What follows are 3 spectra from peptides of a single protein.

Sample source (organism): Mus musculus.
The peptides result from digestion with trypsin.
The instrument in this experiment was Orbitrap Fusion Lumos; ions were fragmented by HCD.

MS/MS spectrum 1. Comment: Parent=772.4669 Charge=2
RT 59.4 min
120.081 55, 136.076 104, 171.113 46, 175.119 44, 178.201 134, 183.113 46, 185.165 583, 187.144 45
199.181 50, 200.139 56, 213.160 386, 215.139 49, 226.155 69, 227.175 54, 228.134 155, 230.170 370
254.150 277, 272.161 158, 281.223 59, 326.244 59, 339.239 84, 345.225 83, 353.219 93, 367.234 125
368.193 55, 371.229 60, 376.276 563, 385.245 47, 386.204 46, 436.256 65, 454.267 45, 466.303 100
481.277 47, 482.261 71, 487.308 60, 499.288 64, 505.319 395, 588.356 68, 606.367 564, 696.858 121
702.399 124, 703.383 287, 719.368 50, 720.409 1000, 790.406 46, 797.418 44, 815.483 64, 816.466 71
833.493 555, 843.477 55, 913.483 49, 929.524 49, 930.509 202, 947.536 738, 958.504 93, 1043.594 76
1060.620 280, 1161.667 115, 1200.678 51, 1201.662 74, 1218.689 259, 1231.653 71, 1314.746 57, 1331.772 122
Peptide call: VILGTLNLNTEK(tmt)
Probability: 99%
Close rivals: n/a
Annotation:
376.276,y1
505.319,y2
606.367,y3
720.409,y4
833.493,y5
947.536,y6
1060.620,y7
1161.667,y8
1218.689,y9
1331.772,y10
213.160,b2
326.244,b3
487.308,y2-18
588.356,y3-18
702.399,y4-18
703.383,y4-17
815.483,y5-18
816.466,y5-17
929.524,y6-18
930.509,y6-17
1043.594,y7-17
1200.678,y9-18
1201.662,y9-17
1314.746,y10-17
466.303,b5-18
185.165,a2
171.113,internal LG
187.144,internal TL-28
199.181,internal IL-28
200.139,internal LN-28
215.139,internal TL
227.175,internal IL
228.134,internal LN
254.150,internal LGT-18
272.161,internal LGT
385.245,internal ILGT
386.204,internal GTLN
230.170,whole tag

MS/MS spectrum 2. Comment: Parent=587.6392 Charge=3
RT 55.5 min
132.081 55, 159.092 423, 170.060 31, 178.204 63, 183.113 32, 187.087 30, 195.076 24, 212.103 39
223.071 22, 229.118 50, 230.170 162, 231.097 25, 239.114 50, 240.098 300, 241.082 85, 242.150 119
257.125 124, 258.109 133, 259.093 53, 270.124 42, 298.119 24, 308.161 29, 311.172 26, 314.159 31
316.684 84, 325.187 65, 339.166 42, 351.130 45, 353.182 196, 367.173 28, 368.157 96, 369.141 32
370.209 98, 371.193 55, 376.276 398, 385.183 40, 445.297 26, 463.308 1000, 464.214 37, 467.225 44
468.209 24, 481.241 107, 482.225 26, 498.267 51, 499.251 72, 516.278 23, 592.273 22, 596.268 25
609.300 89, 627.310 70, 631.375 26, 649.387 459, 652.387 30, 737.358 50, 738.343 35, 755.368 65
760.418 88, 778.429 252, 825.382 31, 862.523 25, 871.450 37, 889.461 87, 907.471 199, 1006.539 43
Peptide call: EQLQQQVEEWSK(tmt)
Probability: 99%
Close rivals: n/a
Annotation:
376.276,y1
463.308,y2
649.387,y3
778.429,y4
907.471,y5
1006.539,y6
258.109,b2
371.193,b3
499.251,b4
627.310,b5
755.368,b6
445.297,y2-18
631.375,y3-18
316.684,y3-17^2+
760.418,y4-18
889.461,y5-18
240.098,b2-18
241.082,b2-17
353.182,b3-18
481.241,b4-18
482.225,b4-17
609.300,b5-18
737.358,b6-18
738.343,b6-17
229.118,internal VE
231.097,internal EE-28
242.150,internal QL
257.125,internal QQ
259.093,internal EE
370.209,internal QLQ
385.183,internal QQQ
498.267,internal QLQQ
159.092,immonium W
230.170,whole tag

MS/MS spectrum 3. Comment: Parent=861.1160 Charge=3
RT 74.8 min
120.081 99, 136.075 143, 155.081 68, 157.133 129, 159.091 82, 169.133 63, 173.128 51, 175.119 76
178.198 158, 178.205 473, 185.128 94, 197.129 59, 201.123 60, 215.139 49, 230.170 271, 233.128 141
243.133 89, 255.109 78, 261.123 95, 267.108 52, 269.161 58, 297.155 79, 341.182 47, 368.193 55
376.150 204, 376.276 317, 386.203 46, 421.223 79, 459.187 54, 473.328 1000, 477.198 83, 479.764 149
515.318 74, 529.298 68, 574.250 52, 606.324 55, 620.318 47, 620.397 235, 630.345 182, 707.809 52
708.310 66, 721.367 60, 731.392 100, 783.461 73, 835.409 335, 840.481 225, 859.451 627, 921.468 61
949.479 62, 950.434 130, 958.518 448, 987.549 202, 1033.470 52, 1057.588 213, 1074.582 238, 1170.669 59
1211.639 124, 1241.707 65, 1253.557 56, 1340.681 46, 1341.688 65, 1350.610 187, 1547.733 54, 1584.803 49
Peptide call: LAGGSLELWAGSVEHSFGYFPK(tmt)
Probability: 99%
Close rivals: n/a
Annotation:
376.276,y1
473.328,y2
620.397,y3
783.461,y4
840.481,y5
987.549,y6
1074.582,y7
1211.639,y8
606.324,y8^2+
1340.681,y9
185.128,b2
386.203,b5
368.193,b5-18
157.133,a2
120.081,immonium F
136.075,immonium Y
159.091,immonium W
230.170,whole tag
1341.688,y9 isotope

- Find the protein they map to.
  Transport and Golgi organization protein 1 homolog (Mia3, Q8BI84).